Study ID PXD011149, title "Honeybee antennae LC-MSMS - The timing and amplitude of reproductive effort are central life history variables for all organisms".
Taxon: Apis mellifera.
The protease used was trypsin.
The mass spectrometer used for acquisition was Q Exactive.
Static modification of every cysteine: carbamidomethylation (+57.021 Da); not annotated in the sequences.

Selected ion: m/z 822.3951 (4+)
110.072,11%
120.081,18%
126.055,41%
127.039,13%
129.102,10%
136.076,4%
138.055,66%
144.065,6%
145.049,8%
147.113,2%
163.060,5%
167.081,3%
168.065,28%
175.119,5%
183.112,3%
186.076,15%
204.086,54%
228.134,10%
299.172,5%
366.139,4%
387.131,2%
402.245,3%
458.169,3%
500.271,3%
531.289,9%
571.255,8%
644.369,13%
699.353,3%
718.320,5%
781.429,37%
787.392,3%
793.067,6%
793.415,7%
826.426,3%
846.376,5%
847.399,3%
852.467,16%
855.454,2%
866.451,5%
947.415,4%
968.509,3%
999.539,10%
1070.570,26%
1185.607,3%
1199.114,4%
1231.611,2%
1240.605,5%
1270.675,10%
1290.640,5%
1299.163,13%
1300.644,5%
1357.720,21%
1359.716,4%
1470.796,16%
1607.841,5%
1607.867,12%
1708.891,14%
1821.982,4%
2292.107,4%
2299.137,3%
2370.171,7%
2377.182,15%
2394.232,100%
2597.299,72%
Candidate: LNACNLTHISSIAFAHLENLR, carrying an N-glycan of composition HexNAc2Hex3 (+892.317 Da) at an undetermined site (90%)
Precursor neutral mass: 3285.551 Da
Peak annotations: y1+ 175.12, y3+ 402.25, y4+ 531.29, y5+ 644.37, y6+ 781.43, y7+ 852.47, y8+ 999.54, y8++ 500.27, y9+ 1070.57, y11+ 1270.68, y12+ 1357.72, y13+ 1470.80, y14+ 1607.87, y15+ 1708.89, y16+ 1821.98, y17++ 968.51, y18+++ 699.35, b2+ 228.13, b3+ 299.17, HexNAc fragment 138.06, HexNAc fragment 144.07, HexNAc-2H2O 168.07, HexNAc-H2O 186.08, HexNAc 204.09, HexHexNAc 366.14, Y1+++ 866.45, Y1++ 1299.16, Y0+ 2394.23, Y1+ 2597.30, imm. H 110.07, imm. F 120.08